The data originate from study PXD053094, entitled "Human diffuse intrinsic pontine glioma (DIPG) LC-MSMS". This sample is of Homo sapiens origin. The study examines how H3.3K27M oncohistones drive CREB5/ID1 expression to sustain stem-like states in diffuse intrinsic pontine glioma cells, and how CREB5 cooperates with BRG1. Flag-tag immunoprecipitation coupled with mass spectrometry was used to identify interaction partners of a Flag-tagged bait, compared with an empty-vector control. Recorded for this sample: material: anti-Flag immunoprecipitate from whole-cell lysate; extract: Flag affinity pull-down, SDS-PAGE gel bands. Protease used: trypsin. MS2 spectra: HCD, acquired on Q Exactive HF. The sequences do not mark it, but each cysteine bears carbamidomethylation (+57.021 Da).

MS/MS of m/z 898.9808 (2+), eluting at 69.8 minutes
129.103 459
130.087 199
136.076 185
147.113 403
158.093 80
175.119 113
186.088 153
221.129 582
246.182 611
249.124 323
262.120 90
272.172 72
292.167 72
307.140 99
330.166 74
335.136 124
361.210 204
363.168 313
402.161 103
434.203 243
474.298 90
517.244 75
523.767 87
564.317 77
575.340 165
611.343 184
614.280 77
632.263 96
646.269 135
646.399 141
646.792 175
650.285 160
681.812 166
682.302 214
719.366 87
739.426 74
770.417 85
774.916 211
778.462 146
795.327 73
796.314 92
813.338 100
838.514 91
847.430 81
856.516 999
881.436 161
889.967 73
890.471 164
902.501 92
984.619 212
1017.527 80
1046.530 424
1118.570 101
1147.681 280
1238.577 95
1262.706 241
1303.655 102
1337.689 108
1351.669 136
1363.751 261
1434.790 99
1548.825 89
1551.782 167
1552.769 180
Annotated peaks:
y1 +K 147.11
y2 +V 246.18
y3 +D 361.21
y4 +I 474.30
y5 +T 575.34
y8 +PIA 856.52
y9 +K 984.62
y10 +Y 1147.68
y11 +D 1262.71
y12 +T 1363.75
y13 +A 1434.79
y14 +N 1548.83
y14 2+ 774.92
b2 +TF 249.12
b3 +N 363.17
b4 +A 434.20
b6 +TD 650.29
b7 +Y 813.34
b14 1551.78
y1-H2O 129.10
y1-NH3 130.09
y8-H2O 838.51
b5-H2O 517.24
b6-H2O 632.26
b7-H2O 795.33
b7-NH3 796.31
a2 221.13
precursor-H2O 2+ 889.97
precursor-NH3 2+ 890.47
internal NA-CO 158.09
internal NA 186.09
internal FN 262.12
internal YK 292.17
internal TID 330.17
internal NATD 402.16
internal PIATID 611.34
immonium Y 136.08
Peptide: TFNATDYKPIATIDVK, probability 99%
Monoisotopic mass: 1795.9356 Da; Mass error: +6.4 ppm; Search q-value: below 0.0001; Organism: Homo sapiens